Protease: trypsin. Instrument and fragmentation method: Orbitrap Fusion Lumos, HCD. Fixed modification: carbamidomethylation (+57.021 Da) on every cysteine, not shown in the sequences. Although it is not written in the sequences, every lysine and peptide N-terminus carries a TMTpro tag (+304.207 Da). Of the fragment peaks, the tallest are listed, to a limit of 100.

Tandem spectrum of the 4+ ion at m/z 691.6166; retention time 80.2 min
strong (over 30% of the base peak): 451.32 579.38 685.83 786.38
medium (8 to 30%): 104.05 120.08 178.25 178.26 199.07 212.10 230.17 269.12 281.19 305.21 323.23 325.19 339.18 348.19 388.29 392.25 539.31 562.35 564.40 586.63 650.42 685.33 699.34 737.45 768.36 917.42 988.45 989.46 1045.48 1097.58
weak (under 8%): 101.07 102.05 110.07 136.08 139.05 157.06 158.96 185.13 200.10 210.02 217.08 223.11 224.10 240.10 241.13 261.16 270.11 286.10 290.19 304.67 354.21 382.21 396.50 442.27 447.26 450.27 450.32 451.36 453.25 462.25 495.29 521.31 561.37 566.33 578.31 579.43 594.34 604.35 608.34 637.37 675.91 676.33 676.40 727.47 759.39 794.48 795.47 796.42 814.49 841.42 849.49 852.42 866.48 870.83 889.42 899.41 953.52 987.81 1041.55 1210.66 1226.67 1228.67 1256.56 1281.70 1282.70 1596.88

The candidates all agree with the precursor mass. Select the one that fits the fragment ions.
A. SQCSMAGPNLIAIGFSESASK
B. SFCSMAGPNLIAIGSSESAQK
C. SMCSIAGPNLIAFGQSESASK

SFCSMAGPNLIAIGSSESAQK, option B. Matching b and y ions: 2 for A, 17 for B and 3 for C.

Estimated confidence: confident, 99%
Peaks accounted for: Q immonium (101.07), E immonium (102.05), M immonium (104.05), F immonium (120.08), int(IA) (185.13), int(SE-H2O) (199.07), int(AQ) (200.10), int(PN) (212.10), int(SE) (217.08), int(GPN) (269.12), y2++ (290.19), whole tag (305.21), int(PNL) (325.19), int(GPNL) (382.21), b1+ (392.25), y1+ (451.32), b2-H2O+ (521.31), b2+ (539.31), y2-H2O+ (561.37), y2-NH3+ (562.35), y2+ (579.38), y3+ (650.42), b3+ (699.34), y4+ (737.45), b4-H2O+ (768.36), b4+ (786.38), a5+ (889.42), b5-H2O+ (899.41), b5+ (917.42), y6+ (953.52), b6+ (988.45), b6+ isotope (989.46), b7+ (1045.48), y8+ (1097.58), y9+ (1210.66), b9+ (1256.56), y10+ (1281.70)